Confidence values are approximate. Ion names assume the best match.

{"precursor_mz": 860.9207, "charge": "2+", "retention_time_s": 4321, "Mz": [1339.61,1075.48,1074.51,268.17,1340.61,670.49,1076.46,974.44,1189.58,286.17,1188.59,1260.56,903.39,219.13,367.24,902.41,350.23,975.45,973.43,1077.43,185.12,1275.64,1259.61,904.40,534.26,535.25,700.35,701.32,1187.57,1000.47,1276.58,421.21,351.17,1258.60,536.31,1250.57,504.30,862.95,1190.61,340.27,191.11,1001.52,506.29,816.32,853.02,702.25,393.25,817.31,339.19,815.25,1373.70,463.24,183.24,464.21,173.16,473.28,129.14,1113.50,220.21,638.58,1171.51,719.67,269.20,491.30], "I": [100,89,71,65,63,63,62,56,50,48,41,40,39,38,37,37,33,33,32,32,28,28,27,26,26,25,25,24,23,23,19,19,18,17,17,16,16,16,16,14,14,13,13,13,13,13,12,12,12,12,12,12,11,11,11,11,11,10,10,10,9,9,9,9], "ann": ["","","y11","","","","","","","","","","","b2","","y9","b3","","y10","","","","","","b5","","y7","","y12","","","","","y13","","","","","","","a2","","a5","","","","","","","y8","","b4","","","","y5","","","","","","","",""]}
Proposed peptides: {"AFMLALTASDARGPNAD": "very strong, 99%"}
Mods: none
Molecular formula: C73H117N21O25S
Backbone bonds with an ion: 10 of 16
Source protein: EP300 interacting inhibitor of differentiation 2B (Eid2b, E9Q2Y0)
Position in protein: 135-151
Organism: Mus musculus
Observed mass: 1719.827 Da
Residues whose order the peaks leave open: A1-F2, A11-R12, G13-D17

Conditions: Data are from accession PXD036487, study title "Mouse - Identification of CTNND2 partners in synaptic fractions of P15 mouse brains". Species of origin: Mus musculus. The study seeks binding partners of the synaptic protein CTNND2 (delta-catenin) in developing synapses. Synaptic membrane fractions from postnatal day 15 mouse brains were immunoprecipitated with an anti-CTNND2 antibody or control rabbit IgG, and the bound proteins were identified by LC-MS/MS. Brain subcellular fractionation gave CHAPS-solubilised synaptic membranes; co-IP used anti-CTNND2 or IgG cross-linked to protein G magnetic beads; on-bead trypsin/LysC digestion; C18 StageTip desalting; LC-MS/MS on an Orbitrap Fusion. Sample details: strain: Swiss; material: brain synaptic membrane fraction; time: postnatal day 15. Digestion enzyme: trypsin. The fragmentation method was HCD, and the measurements were made on Orbitrap Fusion. Low-resolution MS/MS; allow 0.5 m/z on fragment masses.